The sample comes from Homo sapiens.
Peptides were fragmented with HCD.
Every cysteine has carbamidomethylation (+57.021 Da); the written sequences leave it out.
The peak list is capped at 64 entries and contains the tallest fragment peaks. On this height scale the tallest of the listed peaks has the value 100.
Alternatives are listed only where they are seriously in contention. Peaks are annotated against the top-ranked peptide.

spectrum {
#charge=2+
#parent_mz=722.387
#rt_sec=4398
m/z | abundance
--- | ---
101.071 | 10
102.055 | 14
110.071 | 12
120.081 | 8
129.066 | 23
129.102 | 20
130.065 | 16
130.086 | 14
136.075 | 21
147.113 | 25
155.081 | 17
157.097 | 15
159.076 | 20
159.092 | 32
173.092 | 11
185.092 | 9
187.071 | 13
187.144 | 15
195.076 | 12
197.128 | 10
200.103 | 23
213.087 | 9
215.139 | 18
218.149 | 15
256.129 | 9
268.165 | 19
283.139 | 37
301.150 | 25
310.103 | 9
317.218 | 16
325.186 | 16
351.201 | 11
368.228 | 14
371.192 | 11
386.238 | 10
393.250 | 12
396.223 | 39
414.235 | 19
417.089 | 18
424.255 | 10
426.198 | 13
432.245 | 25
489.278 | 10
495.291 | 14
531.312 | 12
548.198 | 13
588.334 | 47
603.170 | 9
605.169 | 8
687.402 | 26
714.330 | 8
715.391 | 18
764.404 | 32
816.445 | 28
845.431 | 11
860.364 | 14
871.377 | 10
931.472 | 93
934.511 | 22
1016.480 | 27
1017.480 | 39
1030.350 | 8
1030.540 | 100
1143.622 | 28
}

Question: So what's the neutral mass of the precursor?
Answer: The neutral mass is 1442.759 Da, from (m/z − 1.00728) × 2.

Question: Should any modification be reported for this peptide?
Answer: Modifications to report: none.

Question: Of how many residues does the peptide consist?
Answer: The peptide is 15 residues long.

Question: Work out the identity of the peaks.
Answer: 101.071 a2, 102.055 imm E, 129.066 b2, 129.102 y1-H2O, 130.086 y1-NH3, 147.113 y1, 155.081 internal-AT-H2O, 157.097 internal-VG, 173.092 internal-AT, 187.144 internal-TL-CO, 197.128 internal-TL-H2O, 200.103 b3, 215.139 internal-TL, 218.149 y2, 283.139 b4-H2O, 301.150 b4, 317.218 y3, 371.192 internal-VGVD, 386.238 a5, 396.223 b5-H2O, 414.235 b5, 432.245 y4, 495.291 b6-H2O, 531.312 y5, 588.334 y6, 687.402 y7, 816.445 y8, 931.472 y9, 1030.540 y10, 1143.622 y11

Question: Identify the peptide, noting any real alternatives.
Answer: GAATLVDEVGVDVAK, 99%